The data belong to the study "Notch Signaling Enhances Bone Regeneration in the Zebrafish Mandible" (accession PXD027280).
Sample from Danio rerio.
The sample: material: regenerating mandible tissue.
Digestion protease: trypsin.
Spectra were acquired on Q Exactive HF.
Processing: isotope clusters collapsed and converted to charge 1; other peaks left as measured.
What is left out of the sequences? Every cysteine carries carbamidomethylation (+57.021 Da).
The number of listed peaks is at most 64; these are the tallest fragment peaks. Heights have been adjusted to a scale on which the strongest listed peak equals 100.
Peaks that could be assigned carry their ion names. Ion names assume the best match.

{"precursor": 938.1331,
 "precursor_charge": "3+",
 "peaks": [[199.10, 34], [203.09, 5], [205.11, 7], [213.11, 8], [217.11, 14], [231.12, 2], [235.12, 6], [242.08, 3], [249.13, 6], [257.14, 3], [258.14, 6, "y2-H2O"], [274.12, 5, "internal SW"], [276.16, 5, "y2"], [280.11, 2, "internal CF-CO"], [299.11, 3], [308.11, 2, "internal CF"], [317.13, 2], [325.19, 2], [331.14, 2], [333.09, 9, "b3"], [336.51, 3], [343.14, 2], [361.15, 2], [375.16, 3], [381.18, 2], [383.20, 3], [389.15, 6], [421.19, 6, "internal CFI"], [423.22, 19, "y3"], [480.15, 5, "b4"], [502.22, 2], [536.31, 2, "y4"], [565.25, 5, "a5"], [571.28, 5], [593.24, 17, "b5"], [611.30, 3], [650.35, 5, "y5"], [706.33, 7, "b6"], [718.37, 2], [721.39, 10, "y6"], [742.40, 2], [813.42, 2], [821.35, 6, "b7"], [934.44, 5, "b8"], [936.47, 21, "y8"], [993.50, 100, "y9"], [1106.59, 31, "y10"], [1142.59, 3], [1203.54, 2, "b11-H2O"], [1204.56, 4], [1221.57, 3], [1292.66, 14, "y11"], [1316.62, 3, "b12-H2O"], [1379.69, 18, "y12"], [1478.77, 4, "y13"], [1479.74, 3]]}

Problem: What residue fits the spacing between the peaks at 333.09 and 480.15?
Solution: Spacing 147.06 -> phenylalanine (F), residue mass 147.07.

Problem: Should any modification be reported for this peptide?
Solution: None.

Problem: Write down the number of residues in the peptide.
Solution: It contains 25 residues.

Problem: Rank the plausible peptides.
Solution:
1. GDCFILDLGETIVSWIGSQANIFEK, near certain

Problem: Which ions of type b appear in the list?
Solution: b3, b4, b5, b6, b7 and b8.

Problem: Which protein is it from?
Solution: Macrophage-capping protein (capgb, A0A8M9PW43), residues 178 to 202.

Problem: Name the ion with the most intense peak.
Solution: At m/z 993.50: y9, corresponding to the last 9 residues (GSQANIFEK), charge 1+.

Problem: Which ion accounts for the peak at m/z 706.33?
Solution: The annotation at m/z 706.33 is b6, which stands for the first 6 residues (GDCFIL), charge 1+.